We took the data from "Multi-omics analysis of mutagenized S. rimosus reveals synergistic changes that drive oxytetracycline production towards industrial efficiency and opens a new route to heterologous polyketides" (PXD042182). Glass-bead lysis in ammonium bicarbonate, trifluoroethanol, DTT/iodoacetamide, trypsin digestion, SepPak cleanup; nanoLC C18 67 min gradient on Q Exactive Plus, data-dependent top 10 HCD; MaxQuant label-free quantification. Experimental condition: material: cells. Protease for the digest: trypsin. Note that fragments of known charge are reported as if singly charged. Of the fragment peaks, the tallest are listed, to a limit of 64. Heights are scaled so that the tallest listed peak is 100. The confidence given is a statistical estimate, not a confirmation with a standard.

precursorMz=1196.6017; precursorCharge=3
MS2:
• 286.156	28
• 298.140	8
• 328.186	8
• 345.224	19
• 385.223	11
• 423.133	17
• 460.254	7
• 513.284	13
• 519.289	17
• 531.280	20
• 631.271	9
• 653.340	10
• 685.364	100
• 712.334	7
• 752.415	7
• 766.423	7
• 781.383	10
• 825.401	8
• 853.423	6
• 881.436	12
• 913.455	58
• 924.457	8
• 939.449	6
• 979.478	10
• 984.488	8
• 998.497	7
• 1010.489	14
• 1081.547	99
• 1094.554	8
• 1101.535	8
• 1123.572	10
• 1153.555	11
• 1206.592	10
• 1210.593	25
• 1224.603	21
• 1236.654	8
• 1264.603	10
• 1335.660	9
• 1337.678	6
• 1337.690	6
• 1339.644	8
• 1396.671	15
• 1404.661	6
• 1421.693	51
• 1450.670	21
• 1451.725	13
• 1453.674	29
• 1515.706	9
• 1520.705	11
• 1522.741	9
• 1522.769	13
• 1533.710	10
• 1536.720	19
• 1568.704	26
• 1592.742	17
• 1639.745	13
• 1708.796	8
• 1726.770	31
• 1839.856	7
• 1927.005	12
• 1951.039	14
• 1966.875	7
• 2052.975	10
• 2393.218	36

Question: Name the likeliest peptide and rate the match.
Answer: {"VWVQPAAGDAGTALGGALLLSADGGEEPAPMPGADLGR": 0.99}

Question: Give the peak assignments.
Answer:
- b2, 286.16
- internal EPA, 298.14
- y3, 345.22
- b3, 385.22
- y4, 460.25
- b4, 513.28
- y7, 685.36
- b7, 752.42
- y9, 913.46
- b9, 924.46
- y10, 984.49
- y11, 1081.55
- b12, 1153.56
- b13-H2O, 1206.59
- y12, 1210.59
- b13, 1224.60
- b14, 1337.69
- y13, 1339.64
- y14, 1396.67
- b16, 1451.73
- y15, 1453.67
- b17, 1522.77
- y16, 1568.70
- y17, 1639.75
- y18, 1726.77
- y19, 1839.86

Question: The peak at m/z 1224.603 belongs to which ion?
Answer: m/z 1224.603 corresponds to b13, i.e. the first 13 residues (VWVQPAAGDAGTA), charge 1+.

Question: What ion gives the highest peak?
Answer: Peak at m/z 685.364, assigned y7: the last 7 residues (PGADLGR), charge 1+.